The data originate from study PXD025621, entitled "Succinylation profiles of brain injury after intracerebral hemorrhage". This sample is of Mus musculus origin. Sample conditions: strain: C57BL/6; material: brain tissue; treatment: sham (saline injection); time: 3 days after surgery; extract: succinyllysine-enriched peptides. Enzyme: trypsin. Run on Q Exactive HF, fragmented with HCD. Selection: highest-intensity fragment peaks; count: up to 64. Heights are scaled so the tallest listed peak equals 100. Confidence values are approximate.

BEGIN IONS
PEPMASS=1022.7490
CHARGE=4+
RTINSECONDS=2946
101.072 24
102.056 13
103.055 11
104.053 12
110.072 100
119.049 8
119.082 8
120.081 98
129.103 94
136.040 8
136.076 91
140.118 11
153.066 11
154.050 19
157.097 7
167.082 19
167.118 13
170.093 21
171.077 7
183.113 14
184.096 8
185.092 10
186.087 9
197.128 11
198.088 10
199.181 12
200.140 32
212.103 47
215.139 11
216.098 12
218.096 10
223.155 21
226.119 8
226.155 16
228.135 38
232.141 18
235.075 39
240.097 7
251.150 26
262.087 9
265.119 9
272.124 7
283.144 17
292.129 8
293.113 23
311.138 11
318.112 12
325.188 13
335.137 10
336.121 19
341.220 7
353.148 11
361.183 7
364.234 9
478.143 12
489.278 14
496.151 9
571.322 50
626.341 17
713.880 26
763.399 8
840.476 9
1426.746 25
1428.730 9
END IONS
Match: SM(ox)TC(cam)PSTGLEEDVLFHIGK(succ)VASSVPVENFTIHGGLSR (confidence 60%)
Marked peaks:
imm E: 102.06
imm M: 104.05
imm H: 110.07
imm F: 120.08
b2-CH4SO: 171.08
internal GGL: 228.14
b2: 235.08
b3-CH4SO: 272.12
b3-H2O: 318.11
b3: 336.12
b4-H2O: 478.14
y5: 489.28
b4: 496.15
y6: 626.34
y13++: 713.88
y14++: 763.40
y8: 840.48
y13: 1426.75